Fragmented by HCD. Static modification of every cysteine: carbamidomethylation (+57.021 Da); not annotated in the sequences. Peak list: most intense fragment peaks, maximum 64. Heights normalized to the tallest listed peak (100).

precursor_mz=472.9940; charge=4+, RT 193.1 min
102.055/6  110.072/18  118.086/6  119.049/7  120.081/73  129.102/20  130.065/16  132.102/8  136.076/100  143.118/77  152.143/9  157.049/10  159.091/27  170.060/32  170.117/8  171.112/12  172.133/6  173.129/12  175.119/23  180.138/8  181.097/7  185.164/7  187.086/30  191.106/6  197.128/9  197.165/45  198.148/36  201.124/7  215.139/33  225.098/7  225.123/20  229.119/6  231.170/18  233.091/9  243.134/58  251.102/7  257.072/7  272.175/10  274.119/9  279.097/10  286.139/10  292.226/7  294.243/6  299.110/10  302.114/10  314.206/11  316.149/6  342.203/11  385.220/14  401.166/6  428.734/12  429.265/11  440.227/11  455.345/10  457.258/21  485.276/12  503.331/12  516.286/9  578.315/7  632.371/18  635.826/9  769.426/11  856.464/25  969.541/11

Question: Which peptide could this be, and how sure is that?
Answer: GLYDGLDWLSHELSKR
Conf.: 0.99
Other possibilities: nothing close

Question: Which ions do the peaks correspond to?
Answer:
m/z 102.055: imm E
m/z 110.072: imm H
m/z 136.076: imm Y
m/z 143.118: a2
m/z 159.091: imm W
m/z 171.112: b2
m/z 175.119: y1
m/z 286.139: int(DGL)
m/z 385.220: y6 2+
m/z 401.166: int(DGLD)
m/z 428.734: y7 2+
m/z 485.276: y8 2+
m/z 503.331: y4
m/z 578.315: y9 2+
m/z 632.371: y5
m/z 635.826: y10 2+
m/z 769.426: y6
m/z 856.464: y7
m/z 969.541: y8

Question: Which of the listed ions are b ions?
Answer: b2.

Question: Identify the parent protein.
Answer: ADP-ribosylation factor 5 (ARF5, P84085), residues 165 to 180.